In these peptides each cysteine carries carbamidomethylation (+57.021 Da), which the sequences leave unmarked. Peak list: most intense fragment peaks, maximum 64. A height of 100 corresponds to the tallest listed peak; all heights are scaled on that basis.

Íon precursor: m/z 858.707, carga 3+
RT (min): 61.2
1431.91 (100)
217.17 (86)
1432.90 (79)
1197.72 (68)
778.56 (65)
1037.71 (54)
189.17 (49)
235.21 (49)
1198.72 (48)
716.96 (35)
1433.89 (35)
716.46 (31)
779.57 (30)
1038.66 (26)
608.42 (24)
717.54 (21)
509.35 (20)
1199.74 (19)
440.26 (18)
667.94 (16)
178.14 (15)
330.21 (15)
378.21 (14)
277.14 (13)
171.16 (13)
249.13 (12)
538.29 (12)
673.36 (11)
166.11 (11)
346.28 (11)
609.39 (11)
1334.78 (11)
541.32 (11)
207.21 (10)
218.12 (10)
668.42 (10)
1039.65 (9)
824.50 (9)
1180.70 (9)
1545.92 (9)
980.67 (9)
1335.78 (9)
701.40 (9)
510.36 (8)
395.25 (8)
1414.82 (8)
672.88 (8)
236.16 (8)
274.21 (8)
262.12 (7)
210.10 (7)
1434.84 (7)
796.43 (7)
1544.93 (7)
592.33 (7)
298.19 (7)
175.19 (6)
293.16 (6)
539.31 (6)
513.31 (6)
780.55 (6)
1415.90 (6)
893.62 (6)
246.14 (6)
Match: SEICTM(+15.99)EYLPHCGSDGIVYGNR
Posterior probability: 50%
Not ruled out: SEICTM(+15.99)EYIPHCGSDGIVYGNR - 50%
Peaks accounted for (first sequence): 175.19: y1, 346.28: y3, 509.35: y4, 608.42: y5, 778.56: y7, 893.62: y8, 980.67: y9, 1037.71: y10, 1197.72: y11, 1334.78: y12, 667.94: y12(2+), 1431.91: y13, 716.46: y13(2+), 1544.93: y14, 217.17: b2, 330.21: b3, 189.17: a2, 510.36: y4 13C, 609.39: y5 13C, 779.57: y7 13C, 1038.66: y10 13C, 1198.72: y11 13C, 1335.78: y12 13C, 1432.90: y13 13C

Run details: Digestion protease: trypsin. Dissociation method: HCD. Fragment tolerance: 0.5 m/z.